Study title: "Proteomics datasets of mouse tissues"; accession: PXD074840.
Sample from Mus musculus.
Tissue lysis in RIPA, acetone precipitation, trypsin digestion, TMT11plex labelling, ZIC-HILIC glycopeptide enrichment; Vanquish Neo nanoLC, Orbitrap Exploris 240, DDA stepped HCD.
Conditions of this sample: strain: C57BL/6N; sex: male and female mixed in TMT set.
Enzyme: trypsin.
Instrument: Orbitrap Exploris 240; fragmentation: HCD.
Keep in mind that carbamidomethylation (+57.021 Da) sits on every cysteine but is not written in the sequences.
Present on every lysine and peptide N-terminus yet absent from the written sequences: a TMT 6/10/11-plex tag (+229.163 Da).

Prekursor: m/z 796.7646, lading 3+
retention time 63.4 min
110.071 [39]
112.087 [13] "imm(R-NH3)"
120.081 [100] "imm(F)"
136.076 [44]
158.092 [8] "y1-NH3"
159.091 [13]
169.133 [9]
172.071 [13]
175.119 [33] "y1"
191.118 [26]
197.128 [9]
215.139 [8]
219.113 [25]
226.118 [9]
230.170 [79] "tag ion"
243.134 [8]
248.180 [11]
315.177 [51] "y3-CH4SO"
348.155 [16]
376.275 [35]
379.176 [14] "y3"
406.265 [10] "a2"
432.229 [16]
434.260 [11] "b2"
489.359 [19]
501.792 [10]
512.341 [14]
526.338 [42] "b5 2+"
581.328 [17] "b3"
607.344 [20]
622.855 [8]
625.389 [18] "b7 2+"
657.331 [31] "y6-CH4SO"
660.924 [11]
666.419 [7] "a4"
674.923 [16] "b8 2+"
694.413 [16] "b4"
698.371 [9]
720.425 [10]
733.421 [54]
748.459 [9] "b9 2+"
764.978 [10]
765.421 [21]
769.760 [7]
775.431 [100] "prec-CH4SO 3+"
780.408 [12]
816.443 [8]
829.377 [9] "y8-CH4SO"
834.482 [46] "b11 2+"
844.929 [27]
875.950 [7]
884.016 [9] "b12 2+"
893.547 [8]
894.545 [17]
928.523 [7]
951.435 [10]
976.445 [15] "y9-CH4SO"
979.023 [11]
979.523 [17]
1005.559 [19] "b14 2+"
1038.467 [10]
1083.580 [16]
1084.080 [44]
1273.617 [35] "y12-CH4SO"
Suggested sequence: GFFIKPTVFGDVQDGM[Oxidation]R
Assignment confidence: high
PTMs: oxidation on M16
Chemical formula: C104[13C]8H172N24[15N]2O29S
Precursor error: +0.3 ppm
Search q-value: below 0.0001
Protein: Aldehyde dehydrogenase X, mitochondrial (Aldh1b1, Q9CZS1)
Protein positions: 397-413
Observed mass: 2387.272 Da
Residues the ladder does not order: G1-F2, P6-T7, G10-D11, Q13-D14, G15-M16